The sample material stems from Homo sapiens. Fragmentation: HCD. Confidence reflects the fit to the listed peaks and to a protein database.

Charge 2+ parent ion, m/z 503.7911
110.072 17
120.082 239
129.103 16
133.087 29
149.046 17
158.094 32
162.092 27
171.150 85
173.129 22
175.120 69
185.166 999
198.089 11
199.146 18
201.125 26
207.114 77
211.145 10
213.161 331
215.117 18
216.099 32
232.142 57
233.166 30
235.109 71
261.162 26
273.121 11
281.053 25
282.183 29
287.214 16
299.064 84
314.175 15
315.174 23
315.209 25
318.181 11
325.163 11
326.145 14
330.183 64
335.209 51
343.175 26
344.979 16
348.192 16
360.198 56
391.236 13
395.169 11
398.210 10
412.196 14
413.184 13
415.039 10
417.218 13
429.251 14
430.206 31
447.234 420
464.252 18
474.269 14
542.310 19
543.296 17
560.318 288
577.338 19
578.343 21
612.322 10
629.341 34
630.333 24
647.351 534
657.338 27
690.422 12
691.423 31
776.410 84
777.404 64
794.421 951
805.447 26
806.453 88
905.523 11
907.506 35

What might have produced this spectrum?
VIFSLSQGR
Chance of being right: 0.99

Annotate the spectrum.
120.082 Imm-F, 158.094 y1-17, 173.129 internal SL-28, 175.120 y1, 185.166 a2, 198.089 internal SQ-18, 201.125 internal SL, 207.114 internal FS-28, 213.161 b2, 215.117 y2-17, 216.099 internal SQ, 232.142 y2, 233.166 internal IF-28, 235.109 internal FS, 261.162 internal IF, 273.121 internal SQG, 315.174 y6-18(2+), 330.183 internal IFS-18, 343.175 y3-17, 348.192 internal IFS, 360.198 y3, 429.251 b4-18, 430.206 y4-17, 447.234 y4, 542.310 y5-18, 543.296 y5-17, 560.318 y5, 629.341 y6-18, 647.351 y6, 776.410 y7-18, 794.421 y7, 907.506 y8

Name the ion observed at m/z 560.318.
Ion y5 is the peak at m/z 560.318: the last 5 residues (LSQGR), charge 1+.

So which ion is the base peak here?
m/z 185.166 is a2: the first 2 residues (VI), charge 1+, minus CO.

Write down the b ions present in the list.
b2.

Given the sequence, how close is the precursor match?
Calc. m/z 503.7876, error +6.9 ppm.